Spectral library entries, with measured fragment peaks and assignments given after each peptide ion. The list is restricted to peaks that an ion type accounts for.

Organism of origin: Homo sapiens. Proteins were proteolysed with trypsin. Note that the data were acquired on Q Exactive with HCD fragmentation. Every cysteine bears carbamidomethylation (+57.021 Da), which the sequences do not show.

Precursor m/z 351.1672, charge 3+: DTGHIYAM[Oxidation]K
74.060	9	y1++
84.081	23	K-NH3 immonium
86.097	100	L/I immonium
88.039	52	a1
110.071	27	H immonium
129.102	29	y1-H2O
130.086	7	y1-NH3
136.075	29	Y immonium
147.112	16	y1
167.092	8	int(GH-CO)
189.086	27	a2
195.087	25	int(GH)
217.080	6	b2
230.148	5	y2-CH4SO
294.147	7	y2
296.134	6	int(TGH)
301.188	7	y3-CH4SO
308.169	7	int(GHI)
357.699	4	y6-CH4SO++
365.184	20	y3
386.211	14	y7-CH4SO++
389.698	9	y6++
418.208	24	y7++
436.736	8	y8-CH4SO++
464.247	11	y4-CH4SO
468.734	10	y8++
528.249	18	y4
577.331	10	y5-CH4SO
641.331	14	y5
Estimated probability: 99%